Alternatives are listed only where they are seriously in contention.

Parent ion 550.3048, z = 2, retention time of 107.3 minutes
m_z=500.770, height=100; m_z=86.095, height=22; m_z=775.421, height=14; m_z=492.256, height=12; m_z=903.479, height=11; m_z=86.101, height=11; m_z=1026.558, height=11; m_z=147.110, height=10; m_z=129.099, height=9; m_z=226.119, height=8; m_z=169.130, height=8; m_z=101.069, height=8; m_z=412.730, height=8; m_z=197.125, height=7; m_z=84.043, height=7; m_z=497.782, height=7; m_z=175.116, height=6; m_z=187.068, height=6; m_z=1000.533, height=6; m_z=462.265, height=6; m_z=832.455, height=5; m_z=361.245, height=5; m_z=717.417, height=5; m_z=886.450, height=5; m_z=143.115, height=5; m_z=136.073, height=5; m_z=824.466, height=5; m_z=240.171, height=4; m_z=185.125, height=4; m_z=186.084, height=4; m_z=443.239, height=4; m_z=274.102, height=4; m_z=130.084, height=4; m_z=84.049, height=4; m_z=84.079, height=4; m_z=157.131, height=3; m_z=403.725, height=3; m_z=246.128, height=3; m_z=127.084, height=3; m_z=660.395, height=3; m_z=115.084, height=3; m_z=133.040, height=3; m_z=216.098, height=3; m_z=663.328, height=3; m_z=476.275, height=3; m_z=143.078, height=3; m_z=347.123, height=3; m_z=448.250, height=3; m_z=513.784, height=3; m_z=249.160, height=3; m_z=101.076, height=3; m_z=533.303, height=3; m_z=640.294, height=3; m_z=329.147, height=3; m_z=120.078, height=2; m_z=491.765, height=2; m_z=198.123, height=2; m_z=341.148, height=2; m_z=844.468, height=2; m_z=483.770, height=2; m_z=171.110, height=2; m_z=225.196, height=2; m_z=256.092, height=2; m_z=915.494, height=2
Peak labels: 86.095: imm(L/I), 198.123: PQ-CO internal, 226.119: PQ internal, 341.148: PQD internal, 361.245: y3+, 443.239: y8-H2O++, 476.275: y4+, 491.765: y9-H2O++, 492.256: y9-NH3++, 500.770: y9++, 640.294: PQDALD internal, 660.395: y6+, 775.421: y7+, 886.450: y8-NH3+, 903.479: y8+, 1000.533: y9+
Candidate: VPQDALDTIK
Confidence: confident, 99%
Next best: none
Precursor error: +2.7 ppm
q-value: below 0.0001
Stretches of unproven order: A5-L6, T8-K10

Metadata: Recorded for this sample: organism: Synechococcus; treatment: cyanophage infection. Proteins were proteolysed with trypsin. Instrument: Q Exactive (fragmentation by HCD).